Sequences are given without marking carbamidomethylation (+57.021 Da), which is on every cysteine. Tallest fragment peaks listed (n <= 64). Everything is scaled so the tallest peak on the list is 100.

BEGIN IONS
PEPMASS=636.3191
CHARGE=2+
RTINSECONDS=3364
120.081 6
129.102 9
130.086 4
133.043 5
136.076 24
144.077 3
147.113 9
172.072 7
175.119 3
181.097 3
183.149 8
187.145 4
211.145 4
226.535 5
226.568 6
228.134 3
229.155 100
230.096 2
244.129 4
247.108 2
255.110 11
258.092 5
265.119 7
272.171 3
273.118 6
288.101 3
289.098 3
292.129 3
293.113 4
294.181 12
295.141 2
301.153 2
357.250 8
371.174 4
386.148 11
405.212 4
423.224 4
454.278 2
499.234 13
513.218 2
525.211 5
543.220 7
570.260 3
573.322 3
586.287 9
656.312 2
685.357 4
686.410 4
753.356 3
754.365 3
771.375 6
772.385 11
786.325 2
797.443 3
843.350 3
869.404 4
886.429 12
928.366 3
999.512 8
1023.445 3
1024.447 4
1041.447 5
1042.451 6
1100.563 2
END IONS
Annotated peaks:
immonium F 120.081
y1-H2O 129.102
y1-NH3 130.086
immonium Y 136.076
a2 144.077
y1 147.113
b2 172.072
b3-H2O 255.110
b3 273.118
y2 294.181
int(NSV) 301.153
y3-H2O 405.212
y3 423.224
y4 586.287
y5 685.357
y6 772.385
y7-NH3 869.404
y7 886.429
y8 999.512
y9 1100.563
Proposed sequence: NGTLNSVYEFK, probability 0.99
Modifications: none; Molecular formula: C57H86N14O19; Calculated mass: 1270.6194 Da; Precursor mass error: +3.4 ppm; Matched intensity: 34%; Backbone bonds with an ion: 9 of 10; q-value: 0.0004; Source protein: Glycoside hydrolase family 65 protein (CBS1_05475, A0AAE5XAZ7); Taxon: Fervidobacterium changbaicum; Measured neutral mass: 1270.624 Da; Stretches of unproven order: N1-G2

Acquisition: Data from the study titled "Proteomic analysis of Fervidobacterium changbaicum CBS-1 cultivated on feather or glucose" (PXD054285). The sample originates from Fervidobacterium changbaicum. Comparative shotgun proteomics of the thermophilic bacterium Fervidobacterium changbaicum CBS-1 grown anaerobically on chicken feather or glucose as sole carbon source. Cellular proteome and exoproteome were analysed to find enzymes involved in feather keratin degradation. Protein cleavage by trypsin. Acquisition instrument: Orbitrap Exploris 480.